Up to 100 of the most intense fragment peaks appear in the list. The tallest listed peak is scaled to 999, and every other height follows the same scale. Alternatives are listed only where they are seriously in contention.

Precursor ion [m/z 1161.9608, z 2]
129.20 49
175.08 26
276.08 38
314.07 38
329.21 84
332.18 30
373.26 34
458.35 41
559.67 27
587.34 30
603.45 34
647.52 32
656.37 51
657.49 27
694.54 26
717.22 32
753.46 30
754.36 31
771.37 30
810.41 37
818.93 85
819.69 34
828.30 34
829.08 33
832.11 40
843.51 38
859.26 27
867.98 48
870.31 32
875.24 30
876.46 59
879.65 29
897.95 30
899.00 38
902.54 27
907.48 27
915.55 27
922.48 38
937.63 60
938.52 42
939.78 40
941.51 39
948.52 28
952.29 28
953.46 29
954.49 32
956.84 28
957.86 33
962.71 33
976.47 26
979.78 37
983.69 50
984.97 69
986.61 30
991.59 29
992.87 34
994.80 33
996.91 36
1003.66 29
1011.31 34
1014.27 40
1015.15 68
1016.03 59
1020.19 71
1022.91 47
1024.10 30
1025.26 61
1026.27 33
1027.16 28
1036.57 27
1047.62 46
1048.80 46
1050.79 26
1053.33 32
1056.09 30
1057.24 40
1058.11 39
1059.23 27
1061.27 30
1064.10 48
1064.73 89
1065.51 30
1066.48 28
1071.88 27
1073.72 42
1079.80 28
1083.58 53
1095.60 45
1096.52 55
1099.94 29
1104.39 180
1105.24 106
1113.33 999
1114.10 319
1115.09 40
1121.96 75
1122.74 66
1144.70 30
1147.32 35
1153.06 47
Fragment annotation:
ion	m/z
y1	175.08
y3	329.21
y4	458.35
y5	587.34
y6-H3PO4	656.37
y6-H3PO4 isotope	657.49
b7	717.22
y6	754.36
y7-H3PO4	771.37
y14-H3PO4^2	818.93
b8-H2O	828.30
precursor-H3PO4^2	1113.33
Match: GESAEDKEHEEGRDS[Phospho]EEGPR
Probability correct: 99%
Lower-ranked matches: none in contention
Mods: phosphorylation on S15
Molecular formula: C87H136N29O44P
Calculated mass: 2321.9034 Da
Precursor mass error: +1.6 ppm
Intensity explained: 27%
Protein match: Hepatoma-derived growth factor-related protein 2 (HDGFL2, Q7Z4V5)
Precursor neutral mass: 2321.907 Da
Order not shown by the fragments: G1-K7, E8-D14, G18-P19

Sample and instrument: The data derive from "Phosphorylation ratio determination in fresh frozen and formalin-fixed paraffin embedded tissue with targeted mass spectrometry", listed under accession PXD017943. The origin of the sample is Homo sapiens. The sample: material: fresh frozen brain tissue; clinical group: normal brain. The mass spectrometer was Orbitrap Fusion Lumos. Fragments were measured at unit resolution, so match them within 0.5 m/z.